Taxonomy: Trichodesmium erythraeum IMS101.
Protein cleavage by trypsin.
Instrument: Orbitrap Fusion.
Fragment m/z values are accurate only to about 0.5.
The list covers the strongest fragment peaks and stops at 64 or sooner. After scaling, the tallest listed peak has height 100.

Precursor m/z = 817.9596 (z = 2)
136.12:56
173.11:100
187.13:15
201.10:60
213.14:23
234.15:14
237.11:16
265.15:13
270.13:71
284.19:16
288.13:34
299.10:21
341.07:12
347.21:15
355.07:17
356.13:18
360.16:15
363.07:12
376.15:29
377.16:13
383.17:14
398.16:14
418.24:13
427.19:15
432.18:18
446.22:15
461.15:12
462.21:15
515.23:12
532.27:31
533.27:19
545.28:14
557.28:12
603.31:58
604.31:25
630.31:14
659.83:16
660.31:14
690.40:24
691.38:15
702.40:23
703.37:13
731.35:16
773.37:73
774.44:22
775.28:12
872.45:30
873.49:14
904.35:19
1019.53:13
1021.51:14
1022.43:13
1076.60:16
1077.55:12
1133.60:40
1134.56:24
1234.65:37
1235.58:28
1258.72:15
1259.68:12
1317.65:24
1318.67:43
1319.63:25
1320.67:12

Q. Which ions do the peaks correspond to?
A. 234.15 (y2); 347.21 (y3); 418.24 (y4); 532.27 (y5); 603.31 (y6); 702.40 (y7); 773.37 (y8); 872.45 (y9); 1019.53 (y10); 1076.60 (y11); 1133.60 (y12); 1234.65 (y13); 201.10 (b2); 288.13 (b3); 515.23 (y5-NH3); 270.13 (b3-H2O); 383.17 (b4-H2O); 173.11 (a2); 604.31 (y6+i); 703.37 (y7+i); 774.44 (y8+i); 873.49 (y9+i); 1077.55 (y11+i); 1134.56 (y12+i); 1235.58 (y13+i)

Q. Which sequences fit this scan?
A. TVSITGGFVAVANAISK
Estimated confidence: 99%
Other contenders: none close